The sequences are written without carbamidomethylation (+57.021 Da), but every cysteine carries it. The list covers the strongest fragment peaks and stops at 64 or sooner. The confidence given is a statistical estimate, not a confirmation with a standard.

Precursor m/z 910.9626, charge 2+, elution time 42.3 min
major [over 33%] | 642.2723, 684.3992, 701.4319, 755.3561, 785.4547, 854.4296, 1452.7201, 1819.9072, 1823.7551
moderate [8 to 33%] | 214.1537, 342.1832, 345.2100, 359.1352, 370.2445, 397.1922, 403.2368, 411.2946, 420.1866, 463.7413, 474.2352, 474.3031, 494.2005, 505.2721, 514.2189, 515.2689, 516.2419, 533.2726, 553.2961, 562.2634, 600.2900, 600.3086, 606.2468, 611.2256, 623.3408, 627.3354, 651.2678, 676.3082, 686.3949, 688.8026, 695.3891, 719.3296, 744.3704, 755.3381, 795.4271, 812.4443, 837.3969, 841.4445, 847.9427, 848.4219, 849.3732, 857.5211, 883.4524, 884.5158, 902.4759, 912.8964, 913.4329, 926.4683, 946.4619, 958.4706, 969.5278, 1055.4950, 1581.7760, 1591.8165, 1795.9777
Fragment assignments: {"y7": 785.45, "y6": 684.40, "y8": 884.52, "b4": 494.20}
Top hit: SGYWDQSLVTPALIDR - 0.90
Molecular formula: C82H125N21O26 | Calculated monoisotopic mass: 1819.9105 Da | Explained intensity: 12% | Bonds covered: 4 of 15 | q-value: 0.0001 | Source protein: Alpha/beta hydrolase family protein (CCNA_03841, A0A0H3CCM8) | Residues: 207-222 | Protein's organism: Caulobacter vibrioides | Neutral mass: 1819.911 Da

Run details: The sample originates from Caulobacter vibrioides NA1000. The sample: strain: NA1000; material: whole cells. Digested with trypsin. Spectrometer: timsTOF Pro.